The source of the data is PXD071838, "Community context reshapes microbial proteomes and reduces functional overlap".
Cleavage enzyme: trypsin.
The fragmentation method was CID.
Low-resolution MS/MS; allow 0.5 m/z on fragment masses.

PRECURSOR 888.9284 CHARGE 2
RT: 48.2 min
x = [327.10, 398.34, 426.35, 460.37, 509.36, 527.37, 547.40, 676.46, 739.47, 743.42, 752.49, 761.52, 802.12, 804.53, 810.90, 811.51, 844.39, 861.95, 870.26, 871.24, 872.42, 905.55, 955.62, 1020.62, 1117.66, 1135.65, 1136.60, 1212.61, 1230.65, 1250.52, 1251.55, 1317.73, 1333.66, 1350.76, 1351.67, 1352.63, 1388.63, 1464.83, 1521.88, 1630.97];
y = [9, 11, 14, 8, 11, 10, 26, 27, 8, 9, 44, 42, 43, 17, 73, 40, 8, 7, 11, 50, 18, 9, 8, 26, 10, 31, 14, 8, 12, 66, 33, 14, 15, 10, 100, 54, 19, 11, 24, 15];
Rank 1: GVVGLTDDDTQESALEK
Estimated confidence: very high
Lower-ranked matches: -
Formula: C73H121N19O32; Precursor error: -0.1 ppm; Matched intensity: 83%; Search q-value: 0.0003; Source protein: Leucine--tRNA ligase (leuS, A0A1M6BID4); Protein's organism: Butyrivibrio fibrisolvens; Neutral mass: 1775.842 Da
Peaks accounted for:
ion	m/z
a5	398.34
b5	426.35
y4	460.37
b6-H2O	509.36
b6	527.37
y5	547.40
y6	676.46
b8-H2O	739.47
y14-H2O++	752.49
y14++	761.52
y15-H2O++	802.12
y7	804.53
y15++	810.90
y8	905.55
b10-H2O	955.62
y9	1020.62
y10-H2O	1117.66
y10	1135.65
y10 iso1	1136.60
b12-H2O	1212.61
b12	1230.65
y11	1250.52
y11 iso1	1251.55
b13	1317.73
y12-H2O	1333.66
y12	1351.67
y12 iso1	1352.63
b14	1388.63
y13	1464.83
y14	1521.88
b16	1630.97